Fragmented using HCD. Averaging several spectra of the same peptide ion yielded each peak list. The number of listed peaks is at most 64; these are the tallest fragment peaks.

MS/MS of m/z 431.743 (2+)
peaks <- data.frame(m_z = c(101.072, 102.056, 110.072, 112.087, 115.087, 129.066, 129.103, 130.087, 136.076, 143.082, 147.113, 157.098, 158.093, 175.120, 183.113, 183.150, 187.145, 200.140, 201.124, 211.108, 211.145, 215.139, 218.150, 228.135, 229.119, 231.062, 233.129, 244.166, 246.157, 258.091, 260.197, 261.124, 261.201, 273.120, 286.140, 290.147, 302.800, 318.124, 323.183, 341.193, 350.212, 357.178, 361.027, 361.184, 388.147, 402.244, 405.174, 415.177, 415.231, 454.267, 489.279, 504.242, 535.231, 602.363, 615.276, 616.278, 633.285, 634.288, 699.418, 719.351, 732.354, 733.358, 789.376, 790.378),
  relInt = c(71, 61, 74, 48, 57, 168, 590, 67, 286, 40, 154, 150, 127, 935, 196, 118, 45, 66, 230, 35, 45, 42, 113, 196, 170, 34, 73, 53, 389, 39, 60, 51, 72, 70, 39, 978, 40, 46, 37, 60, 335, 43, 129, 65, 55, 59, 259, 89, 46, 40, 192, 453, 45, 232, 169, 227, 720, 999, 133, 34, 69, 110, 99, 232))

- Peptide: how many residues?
  It contains 7 residues.

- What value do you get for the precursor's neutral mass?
  By the relation M = (m/z − 1.00728) × 2, M is 861.471 Da.

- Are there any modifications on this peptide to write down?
  No reportable modification.

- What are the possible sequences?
  1) YPLKDAR (prob. 0.99)

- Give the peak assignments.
  175.120 -> y1; 246.157 -> y2; 361.184 -> y3; 489.279 -> y4; 602.363 -> y5; 699.418 -> y6; 350.212 -> y6++; 261.124 -> b2; 158.093 -> y1-NH3; 233.129 -> a2; 454.267 -> int PLKD; 112.087 -> imm R-NH3; 136.076 -> imm Y

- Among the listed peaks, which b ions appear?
  b2.

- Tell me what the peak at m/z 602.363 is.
  The ion at m/z 602.363 is y5, corresponding to the last 5 residues (LKDAR), charge 1+.